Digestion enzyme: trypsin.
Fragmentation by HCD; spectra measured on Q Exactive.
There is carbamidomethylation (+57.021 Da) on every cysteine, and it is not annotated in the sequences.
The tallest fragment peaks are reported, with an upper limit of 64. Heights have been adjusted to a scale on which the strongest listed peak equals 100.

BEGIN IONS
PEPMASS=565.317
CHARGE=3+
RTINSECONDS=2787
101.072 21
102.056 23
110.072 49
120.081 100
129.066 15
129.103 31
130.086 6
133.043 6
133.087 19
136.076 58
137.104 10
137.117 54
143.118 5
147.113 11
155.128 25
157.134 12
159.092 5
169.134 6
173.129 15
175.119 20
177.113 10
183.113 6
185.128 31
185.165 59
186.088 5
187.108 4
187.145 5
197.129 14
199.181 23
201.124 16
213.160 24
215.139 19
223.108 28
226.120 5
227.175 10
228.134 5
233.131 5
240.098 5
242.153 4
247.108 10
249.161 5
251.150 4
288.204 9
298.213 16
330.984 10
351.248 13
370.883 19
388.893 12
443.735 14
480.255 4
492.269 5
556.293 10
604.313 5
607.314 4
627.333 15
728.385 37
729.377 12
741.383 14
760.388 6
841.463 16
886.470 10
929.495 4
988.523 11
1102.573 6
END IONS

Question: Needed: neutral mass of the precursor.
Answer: First m/z − 1.00728, then × 3: 1692.929 Da.

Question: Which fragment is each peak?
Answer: 185.128 y1 | 298.213 y2 | 556.293 y4 | 627.333 y5 | 728.385 y6 | 841.463 y7 | 988.523 y8 | 1102.573 y9 | 741.383 y13^2 | 213.160 b2 | 185.165 a2 | 102.056 imm(E) | 120.081 imm(F)

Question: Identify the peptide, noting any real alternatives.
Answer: VLAGDK[+8.0142]NFITAEELR[+10.0083]
Certainty: 0.99

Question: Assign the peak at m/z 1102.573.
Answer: The peak at m/z 1102.573 is assigned to y9, which represents the last 9 residues (NFITAEELR), charge 1+.

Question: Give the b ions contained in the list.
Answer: b2.

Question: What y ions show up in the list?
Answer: y1, y2, y4, y5, y6, y7, y8, y9 and y13.